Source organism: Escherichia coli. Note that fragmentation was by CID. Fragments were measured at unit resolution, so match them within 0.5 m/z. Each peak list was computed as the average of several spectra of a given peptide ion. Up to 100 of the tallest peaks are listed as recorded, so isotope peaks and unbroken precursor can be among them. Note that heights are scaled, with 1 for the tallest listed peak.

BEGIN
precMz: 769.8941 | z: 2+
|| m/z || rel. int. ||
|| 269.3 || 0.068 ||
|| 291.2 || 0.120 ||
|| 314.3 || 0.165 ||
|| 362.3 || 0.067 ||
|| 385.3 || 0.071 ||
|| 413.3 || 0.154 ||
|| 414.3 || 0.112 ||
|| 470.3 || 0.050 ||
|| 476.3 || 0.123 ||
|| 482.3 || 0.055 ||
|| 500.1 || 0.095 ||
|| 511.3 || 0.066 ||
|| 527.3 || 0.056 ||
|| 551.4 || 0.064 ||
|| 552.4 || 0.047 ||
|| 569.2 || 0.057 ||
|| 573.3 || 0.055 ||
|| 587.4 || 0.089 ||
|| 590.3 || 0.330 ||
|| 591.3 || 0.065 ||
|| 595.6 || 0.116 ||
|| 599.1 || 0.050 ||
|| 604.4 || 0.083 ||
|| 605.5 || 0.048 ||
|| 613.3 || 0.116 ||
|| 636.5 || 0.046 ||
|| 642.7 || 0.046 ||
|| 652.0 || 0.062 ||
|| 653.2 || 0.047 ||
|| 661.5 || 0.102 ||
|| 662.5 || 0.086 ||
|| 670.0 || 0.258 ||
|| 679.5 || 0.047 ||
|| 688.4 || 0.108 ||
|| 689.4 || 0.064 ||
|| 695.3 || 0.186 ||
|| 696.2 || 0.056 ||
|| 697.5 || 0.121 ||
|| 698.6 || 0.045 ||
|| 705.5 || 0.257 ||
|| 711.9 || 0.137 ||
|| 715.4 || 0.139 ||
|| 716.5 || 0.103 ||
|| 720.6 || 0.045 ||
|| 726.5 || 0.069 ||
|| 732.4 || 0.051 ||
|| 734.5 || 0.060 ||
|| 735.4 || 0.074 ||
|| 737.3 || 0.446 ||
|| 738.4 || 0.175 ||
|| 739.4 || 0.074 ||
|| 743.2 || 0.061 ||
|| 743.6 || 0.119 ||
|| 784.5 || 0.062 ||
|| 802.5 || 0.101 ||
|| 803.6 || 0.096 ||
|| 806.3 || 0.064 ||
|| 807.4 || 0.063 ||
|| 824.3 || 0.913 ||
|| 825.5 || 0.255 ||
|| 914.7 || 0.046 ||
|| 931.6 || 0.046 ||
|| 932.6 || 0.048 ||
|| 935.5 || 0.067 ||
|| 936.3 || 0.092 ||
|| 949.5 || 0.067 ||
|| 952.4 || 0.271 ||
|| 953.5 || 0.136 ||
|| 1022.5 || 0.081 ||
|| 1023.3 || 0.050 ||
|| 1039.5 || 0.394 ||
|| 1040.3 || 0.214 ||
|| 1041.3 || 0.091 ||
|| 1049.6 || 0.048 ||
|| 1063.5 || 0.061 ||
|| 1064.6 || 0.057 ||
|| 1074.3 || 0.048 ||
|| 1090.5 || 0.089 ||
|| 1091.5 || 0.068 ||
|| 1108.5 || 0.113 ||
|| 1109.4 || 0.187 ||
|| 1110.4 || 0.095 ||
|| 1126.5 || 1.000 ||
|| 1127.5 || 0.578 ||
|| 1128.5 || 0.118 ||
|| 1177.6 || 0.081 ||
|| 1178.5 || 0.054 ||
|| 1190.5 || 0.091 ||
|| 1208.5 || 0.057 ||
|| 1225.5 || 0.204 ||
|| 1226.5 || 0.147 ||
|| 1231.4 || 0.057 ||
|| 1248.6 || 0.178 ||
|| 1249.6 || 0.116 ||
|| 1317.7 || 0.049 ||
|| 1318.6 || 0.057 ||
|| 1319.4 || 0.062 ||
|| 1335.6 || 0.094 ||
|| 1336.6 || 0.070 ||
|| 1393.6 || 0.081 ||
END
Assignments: [(291.2, "y3"), (362.3, "y4"), (476.3, "y5"), (590.3, "y6"), (737.3, "y7"), (824.3, "y8"), (952.4, "y9"), (1039.5, "y10"), (1126.5, "y11"), (1225.5, "y12"), (613.3, "y12^2"), (670.0, "y13^2"), (726.5, "y14^2"), (314.3, "b3"), (413.3, "b4"), (587.4, "b6"), (715.4, "b7"), (802.5, "b8"), (949.5, "b9"), (1063.5, "b10"), (1177.6, "b11"), (1248.6, "b12"), (1335.6, "b13"), (573.3, "y6-NH3"), (806.3, "y8-H2O"), (935.5, "y9-NH3"), (1022.5, "y10-NH3"), (1108.5, "y11-H2O"), (1208.5, "y12-NH3"), (482.3, "b5-H2O"), (784.5, "b8-H2O"), (931.6, "b9-H2O"), (1317.7, "b13-H2O"), (1318.6, "b13-NH3"), (385.3, "a4"), (591.3, "y6 isotope"), (738.4, "y7 isotope"), (953.5, "y9 isotope"), (1040.3, "y10 isotope"), (1127.5, "y11 isotope"), (1178.5, "b11 isotope"), (1226.5, "y12 isotope"), (1249.6, "b12 isotope"), (1336.6, "b13 isotope")]
Match: SLLVSSQSFNNASGK
Match probability: 99%
Calculated mass: 1537.7736 Da
Matched intensity: 63%
Cleavages seen: 13 of 14
Species: Escherichia coli
Residues the ladder does not order: G14-K15